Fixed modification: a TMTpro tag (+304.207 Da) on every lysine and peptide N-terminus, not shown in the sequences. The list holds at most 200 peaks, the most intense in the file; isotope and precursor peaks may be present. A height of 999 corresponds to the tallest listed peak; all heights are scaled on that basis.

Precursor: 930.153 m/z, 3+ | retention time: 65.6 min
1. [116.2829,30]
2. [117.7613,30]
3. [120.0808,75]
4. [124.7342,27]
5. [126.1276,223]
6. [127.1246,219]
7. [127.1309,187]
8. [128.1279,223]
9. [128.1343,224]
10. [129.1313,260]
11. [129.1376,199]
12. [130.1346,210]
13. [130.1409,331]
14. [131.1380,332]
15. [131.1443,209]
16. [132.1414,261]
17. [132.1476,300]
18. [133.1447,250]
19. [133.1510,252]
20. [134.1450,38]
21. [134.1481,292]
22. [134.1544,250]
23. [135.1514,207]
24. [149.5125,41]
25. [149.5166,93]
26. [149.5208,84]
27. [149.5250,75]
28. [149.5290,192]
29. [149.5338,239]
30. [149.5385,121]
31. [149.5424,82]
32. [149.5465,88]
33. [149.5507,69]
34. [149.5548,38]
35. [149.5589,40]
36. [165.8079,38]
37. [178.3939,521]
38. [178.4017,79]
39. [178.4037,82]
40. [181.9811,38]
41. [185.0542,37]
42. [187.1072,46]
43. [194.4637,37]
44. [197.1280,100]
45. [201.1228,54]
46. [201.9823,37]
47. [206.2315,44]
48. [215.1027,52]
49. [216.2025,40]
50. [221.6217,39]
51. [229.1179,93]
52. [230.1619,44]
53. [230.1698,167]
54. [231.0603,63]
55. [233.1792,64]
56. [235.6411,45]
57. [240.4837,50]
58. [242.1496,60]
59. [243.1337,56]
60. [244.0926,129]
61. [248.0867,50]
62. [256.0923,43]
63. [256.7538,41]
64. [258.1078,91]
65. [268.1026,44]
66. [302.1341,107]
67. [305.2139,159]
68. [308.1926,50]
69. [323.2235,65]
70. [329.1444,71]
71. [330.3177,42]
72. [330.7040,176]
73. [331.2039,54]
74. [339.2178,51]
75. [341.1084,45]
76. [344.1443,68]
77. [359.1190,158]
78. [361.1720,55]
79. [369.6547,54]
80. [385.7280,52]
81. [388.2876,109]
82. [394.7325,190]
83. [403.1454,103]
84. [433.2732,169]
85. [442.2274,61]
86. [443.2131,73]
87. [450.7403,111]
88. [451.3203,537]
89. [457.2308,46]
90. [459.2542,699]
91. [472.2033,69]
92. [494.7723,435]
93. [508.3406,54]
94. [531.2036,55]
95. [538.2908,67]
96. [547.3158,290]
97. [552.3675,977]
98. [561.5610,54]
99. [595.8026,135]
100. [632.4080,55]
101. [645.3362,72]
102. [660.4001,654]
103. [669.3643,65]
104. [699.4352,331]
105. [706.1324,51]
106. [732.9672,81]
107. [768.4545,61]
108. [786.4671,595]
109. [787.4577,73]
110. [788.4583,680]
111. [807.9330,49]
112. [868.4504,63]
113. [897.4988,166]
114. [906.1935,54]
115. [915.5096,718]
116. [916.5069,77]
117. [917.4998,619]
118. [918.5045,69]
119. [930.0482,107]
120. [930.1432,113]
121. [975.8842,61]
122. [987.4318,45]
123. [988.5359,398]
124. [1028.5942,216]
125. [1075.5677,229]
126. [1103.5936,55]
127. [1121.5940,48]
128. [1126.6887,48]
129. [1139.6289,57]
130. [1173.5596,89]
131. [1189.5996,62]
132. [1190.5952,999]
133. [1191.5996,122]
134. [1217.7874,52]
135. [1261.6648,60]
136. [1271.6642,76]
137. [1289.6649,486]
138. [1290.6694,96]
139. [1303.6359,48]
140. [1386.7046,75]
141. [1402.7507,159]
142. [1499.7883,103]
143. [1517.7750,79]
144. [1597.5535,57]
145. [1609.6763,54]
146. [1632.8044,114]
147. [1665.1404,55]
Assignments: 451.3203 (y1) | 552.3675 (y2) | 699.4352 (y3) | 786.4671 (y4) | 915.5096 (y5) | 1028.5942 (y6) | 1386.7046 (y9) | 1499.7883 (y10) | 433.2732 (b1) | 547.3158 (b2) | 660.4001 (b3) | 788.4583 (b4) | 917.4998 (b5) | 988.5359 (b6) | 1075.5677 (b7) | 1190.5952 (b8) | 1289.6649 (b9) | 1402.7507 (b10) | 1517.7750 (b11) | 1632.8044 (b12) | 768.4545 (y4-H2O) | 897.4988 (y5-H2O) | 1139.6289 (y7-NH3) | 1173.5596 (b8-NH3) | 632.4080 (a3) | 1261.6648 (a9) | 187.1072 (internal-DV-CO) | 201.1228 (internal-LD-CO) | 215.1027 (internal-DV) | 229.1179 (internal-LD) | 231.0603 (internal-DD) | 242.1496 (internal-LQ) | 243.1337 (internal-IE) | 244.0926 (internal-DQ) | 258.1078 (internal-QE) | 302.1341 (internal-SDV) | 329.1444 (internal-QEA) | 344.1443 (internal-LDD) | 359.1190 (internal-DDQ) | 403.1454 (internal-EASD) | 442.2274 (internal-LQEA) | 443.2131 (internal-DVLD) | 472.2033 (internal-LDDQ) | 120.0808 (imm(F)) | 305.2139 (tag ion) | 126.1276 (reporter) | 127.1246 (reporter) | 127.1309 (reporter) | 128.1279 (reporter) | 128.1343 (reporter) | 129.1313 (reporter) | 129.1376 (reporter) | 130.1346 (reporter) | 130.1409 (reporter) | 131.1380 (reporter) | 131.1443 (reporter) | 132.1414 (reporter) | 132.1476 (reporter) | 133.1447 (reporter) | 133.1510 (reporter) | 134.1450 (reporter) | 134.1481 (reporter) | 134.1544 (reporter) | 135.1514 (reporter) | 916.5069 (y5 13C) | 918.5045 (b5 13C) | 1191.5996 (b8 13C) | 1290.6694 (b9 13C)
Best hit: QNLQEASDVLDDQIESFTK
Match confidence: confident, 99%
Elemental formula: C108[13C]14H196N26[15N]4O43 | Matched intensity: 69% | Residues the ladder does not order: none

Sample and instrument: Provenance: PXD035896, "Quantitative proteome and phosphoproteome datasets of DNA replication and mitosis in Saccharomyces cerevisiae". The sample was taken from Saccharomyces cerevisiae. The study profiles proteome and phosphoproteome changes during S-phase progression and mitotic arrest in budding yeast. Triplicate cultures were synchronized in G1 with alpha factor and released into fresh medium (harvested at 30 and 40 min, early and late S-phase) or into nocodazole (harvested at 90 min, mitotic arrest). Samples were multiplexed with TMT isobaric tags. Digested with trypsin. Fragmentation by HCD.